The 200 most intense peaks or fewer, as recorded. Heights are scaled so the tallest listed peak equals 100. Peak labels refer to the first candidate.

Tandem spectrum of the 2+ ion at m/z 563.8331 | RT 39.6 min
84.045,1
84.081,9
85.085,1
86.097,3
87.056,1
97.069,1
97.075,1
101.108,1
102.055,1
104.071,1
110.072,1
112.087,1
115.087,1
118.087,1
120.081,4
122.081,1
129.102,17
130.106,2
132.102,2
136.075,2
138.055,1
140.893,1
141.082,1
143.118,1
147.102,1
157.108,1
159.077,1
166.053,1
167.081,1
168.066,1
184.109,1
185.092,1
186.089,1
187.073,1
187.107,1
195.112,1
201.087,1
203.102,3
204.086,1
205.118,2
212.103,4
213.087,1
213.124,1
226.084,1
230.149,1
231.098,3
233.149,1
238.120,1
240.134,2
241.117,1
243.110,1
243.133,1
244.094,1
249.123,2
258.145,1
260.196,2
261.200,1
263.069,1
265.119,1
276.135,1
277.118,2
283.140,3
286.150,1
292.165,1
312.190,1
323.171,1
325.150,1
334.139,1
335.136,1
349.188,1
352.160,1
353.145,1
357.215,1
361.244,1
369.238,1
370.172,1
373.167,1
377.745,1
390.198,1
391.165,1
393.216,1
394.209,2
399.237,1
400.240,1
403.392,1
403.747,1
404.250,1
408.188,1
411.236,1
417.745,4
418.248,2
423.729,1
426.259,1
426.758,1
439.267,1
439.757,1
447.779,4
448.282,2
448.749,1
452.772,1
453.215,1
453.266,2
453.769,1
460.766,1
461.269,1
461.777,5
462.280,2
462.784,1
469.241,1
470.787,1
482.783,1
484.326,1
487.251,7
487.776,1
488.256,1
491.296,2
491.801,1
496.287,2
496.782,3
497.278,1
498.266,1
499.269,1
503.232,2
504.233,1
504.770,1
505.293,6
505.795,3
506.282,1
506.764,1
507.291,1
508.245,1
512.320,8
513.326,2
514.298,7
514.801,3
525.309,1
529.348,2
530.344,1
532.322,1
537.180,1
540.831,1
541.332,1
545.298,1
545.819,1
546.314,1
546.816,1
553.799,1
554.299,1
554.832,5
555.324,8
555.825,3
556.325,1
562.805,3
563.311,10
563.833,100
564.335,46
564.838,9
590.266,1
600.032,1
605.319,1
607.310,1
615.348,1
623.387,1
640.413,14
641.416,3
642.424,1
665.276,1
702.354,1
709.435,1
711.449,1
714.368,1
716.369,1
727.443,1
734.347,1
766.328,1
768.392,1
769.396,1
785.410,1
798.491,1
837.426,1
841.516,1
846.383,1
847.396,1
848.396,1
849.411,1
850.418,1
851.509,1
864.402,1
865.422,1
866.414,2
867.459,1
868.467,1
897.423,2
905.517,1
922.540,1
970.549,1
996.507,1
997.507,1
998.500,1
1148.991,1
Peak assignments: {"118.087": "y1 +V", "205.118": "y2 +S", "390.198": "y4 +NA", "487.251": "y5 +P", "615.348": "y6 +K", "841.516": "y8 +LL", "970.549": "y9 +E", "286.150": "b2 +RE", "399.237": "b3 +L", "512.320": "b4 +L", "640.413": "b5 +K", "369.238": "b6²⁺ +P", "851.509": "b7 +N", "426.259": "b7²⁺", "922.540": "b8 +A", "461.777": "b8²⁺", "505.293": "b9²⁺ +S", "187.107": "y2-H2O", "258.145": "y3-H2O", "469.241": "y5-H2O", "623.387": "b5-NH3", "417.745": "b7-NH3²⁺", "905.517": "b8-NH3", "452.772": "b8-H2O²⁺", "453.266": "b8-NH3²⁺", "496.287": "b9-H2O²⁺", "496.782": "b9-NH3²⁺", "484.326": "a4", "554.832": "precursor-H2O²⁺", "555.324": "precursor-NH3²⁺", "563.833": "precursor²⁺", "159.077": "internal AS", "184.109": "internal PN-CO", "186.089": "internal NA", "212.103": "internal PN", "243.133": "internal EL", "283.140": "internal PNA", "370.172": "internal PNAS", "411.236": "internal KPNA", "84.045": "Imm-E-H2O", "84.081": "Imm-K-NH3", "86.097": "Imm-L/I", "87.056": "Imm-N", "101.108": "Imm-K", "102.055": "Imm-E", "112.087": "Imm-R-NH3", "85.085": "Imm-K-NH3 isotope", "400.240": "b3 isotope", "418.248": "b7-NH3²⁺ isotope", "426.758": "b7²⁺ isotope", "453.769": "b8-NH3²⁺ isotope", "462.280": "b8²⁺ isotope", "462.784": "b8²⁺ 2nd isotope", "488.256": "y5 isotope", "505.795": "b9²⁺ isotope", "513.326": "b4 isotope", "555.825": "precursor-NH3²⁺ isotope", "556.325": "precursor-NH3²⁺ 2nd isotope", "564.335": "precursor²⁺ isotope", "564.838": "precursor²⁺ 2nd isotope", "641.416": "b5 isotope", "642.424": "b5 2nd isotope"}
Peptide matches:
1) RELLKPNASV (99%)
Formula: C49H87N15O15
Precursor mass error: +0.9 ppm
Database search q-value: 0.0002
Measured neutral mass: 1125.652 Da
Order not shown by the fragments: none

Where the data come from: Organism(s): Homo sapiens. The sample: strain: HMy2.C1R transfected with HLA-B*40:02; material: B lymphoblastoid cells; extract: HLA class I-bound peptides (W6/32 immunoaffinity, acid elution). Prep note: protease digestion skipped. MS/MS on Q Exactive, fragmentation by HCD.